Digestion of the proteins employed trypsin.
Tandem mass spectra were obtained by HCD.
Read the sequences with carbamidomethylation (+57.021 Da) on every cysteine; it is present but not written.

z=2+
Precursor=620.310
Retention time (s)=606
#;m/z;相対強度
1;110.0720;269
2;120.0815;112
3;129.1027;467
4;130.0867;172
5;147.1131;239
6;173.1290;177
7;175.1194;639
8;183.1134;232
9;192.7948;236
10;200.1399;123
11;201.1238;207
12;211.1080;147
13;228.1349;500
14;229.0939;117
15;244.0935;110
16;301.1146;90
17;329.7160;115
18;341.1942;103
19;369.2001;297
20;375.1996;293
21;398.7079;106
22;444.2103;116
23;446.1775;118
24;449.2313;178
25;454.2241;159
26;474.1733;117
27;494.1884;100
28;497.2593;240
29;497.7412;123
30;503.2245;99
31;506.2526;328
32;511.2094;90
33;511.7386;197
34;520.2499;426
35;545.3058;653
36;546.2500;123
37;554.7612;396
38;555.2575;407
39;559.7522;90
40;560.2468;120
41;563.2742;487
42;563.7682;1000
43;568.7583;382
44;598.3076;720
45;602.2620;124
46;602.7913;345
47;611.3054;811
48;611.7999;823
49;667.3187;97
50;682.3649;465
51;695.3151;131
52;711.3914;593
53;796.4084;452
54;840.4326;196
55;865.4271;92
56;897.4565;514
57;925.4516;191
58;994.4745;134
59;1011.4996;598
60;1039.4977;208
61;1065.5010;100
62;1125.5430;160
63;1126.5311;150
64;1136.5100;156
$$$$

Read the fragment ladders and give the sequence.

The precursor has m/z 620.310 and charge 2+, which gives a neutral mass of 1238.605 Da.

y ladder from the C-terminus, baseline water + proton = 19.018:
y1 175.1194: +156.1016 = R
y3 375.1996: +200.0802 = maybe A + E; order not shown
y5 545.3058: +170.1062 = maybe A + V, or G + L/I; order not shown
y6 682.3649: +137.0591 = H
y7 796.4084: +114.0435 = N
y8 925.4516: +129.0432 = E
y9 1039.4977: +114.0461 = N
y10 1126.5311: +87.0334 = S
Delta (MH+ - last y): 113.08 = L/I

b ladder, read from the N-terminal end, beginning with a proton (1.007):
b2 201.1238: +200.1165 = maybe L/I + S, or T + V; order not shown
b4 444.2103: +243.0865 = maybe D + Q, or E + N, or G + W; order not shown
b6 695.3151: +251.1048 = maybe H + N; order not shown
b8 865.4271: +170.1120 = maybe A + V, or G + L/I; order not shown
b10 1065.5010: +200.0739 = maybe A + E; order not shown
From the last b ion to the whole peptide (MH+, less water): 156.10 = R

Together the steps give LSNENH{170.1120}{200.0739}R, with each open stretch written as its mass. L stands for leucine or isoleucine, which have the same mass.

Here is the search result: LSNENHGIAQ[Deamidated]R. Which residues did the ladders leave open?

170.1120: GI, 170.106 by calculation
200.0739: AQ[Deamidated], 200.080 by calculation
The whole peptide comes to 1238.600 Da, against 1238.605 measured.

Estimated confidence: 99%
Annotated peaks: 110.0720 is Imm-H, 173.1290 is a2, 175.1194 is y1, 183.1134 is b2-18, 201.1238 is b2, 244.0935 is internal NE, 375.1996 is y3, 398.7079 is y7^2, 444.2103 is b4, 454.2241 is y8-18^2, 511.7386 is y9-17^2, 520.2499 is y9^2, 545.3058 is y5, 554.7612 is y10-18^2, 555.2575 is y10-17^2, 563.7682 is y10^2, 611.3054 is prec-18^2, 611.7999 is prec-17^2, 667.3187 is a6, 682.3649 is y6, 695.3151 is b6, 796.4084 is y7, 865.4271 is b8, 925.4516 is y8, 1039.4977 is y9, 1065.5010 is b10, 1126.5311 is y10